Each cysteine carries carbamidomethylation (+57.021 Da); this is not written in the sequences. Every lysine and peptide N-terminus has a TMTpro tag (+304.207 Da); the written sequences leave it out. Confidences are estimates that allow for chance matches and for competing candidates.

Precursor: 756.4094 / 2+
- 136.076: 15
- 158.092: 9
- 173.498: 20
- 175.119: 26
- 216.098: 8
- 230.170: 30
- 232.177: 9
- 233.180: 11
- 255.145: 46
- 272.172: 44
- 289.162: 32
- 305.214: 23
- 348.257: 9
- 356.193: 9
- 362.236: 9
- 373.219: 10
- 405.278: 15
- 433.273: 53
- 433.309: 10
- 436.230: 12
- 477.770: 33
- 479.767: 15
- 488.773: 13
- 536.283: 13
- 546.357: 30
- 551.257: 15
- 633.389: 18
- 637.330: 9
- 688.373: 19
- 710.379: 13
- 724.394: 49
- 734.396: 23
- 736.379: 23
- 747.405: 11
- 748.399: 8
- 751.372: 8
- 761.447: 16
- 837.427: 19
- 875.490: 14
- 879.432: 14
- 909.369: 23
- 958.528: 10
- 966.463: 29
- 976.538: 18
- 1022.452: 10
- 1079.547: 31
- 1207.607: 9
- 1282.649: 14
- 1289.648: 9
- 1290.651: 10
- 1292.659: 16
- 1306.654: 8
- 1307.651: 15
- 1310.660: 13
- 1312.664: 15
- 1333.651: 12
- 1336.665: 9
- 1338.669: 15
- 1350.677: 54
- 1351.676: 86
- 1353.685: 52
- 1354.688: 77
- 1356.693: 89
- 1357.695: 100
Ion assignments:
- y1 +R, 175.119
- y2 +P, 272.172
- y3 +T, 373.219
- y4 +Y, 536.283
- y5 +T, 637.330
- y6 +N, 751.372
- y7 +Q, 879.432
- y8 +S, 966.463
- y9 +L, 1079.547
- b1 +Q, 433.273
- b2 +L, 546.357
- b3 +S, 633.389
- b4 +Q, 761.447
- b5 +N, 875.490
- b6 +T, 976.538
- y1-NH3, 158.092
- y2-NH3, 255.145
- y3-NH3, 356.193
- b6-H2O, 958.528
- a1, 405.278
- p-H2O^2, 747.405
- imm Y, 136.076
- cleaved tag, 305.214
Peptide call: QLSQNTYTPR (almost certain, 99%)
PTMs: only the fixed ones
Formula: C59[13C]7H107N17[15N]2O21
Theoretical neutral mass: 1510.8064 Da
Precursor error: -1.5 ppm
Protein match: Transferrin receptor protein 1 (Tfrc, Q99376)
Taxon: Rattus norvegicus
Precursor neutral mass: 1510.804 Da

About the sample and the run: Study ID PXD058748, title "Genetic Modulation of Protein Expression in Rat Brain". organism=Rattus norvegicus. The sample: material: whole brain. Digestion of the proteins employed trypsin. Recorded with HCD fragmentation (instrument: Orbitrap Fusion).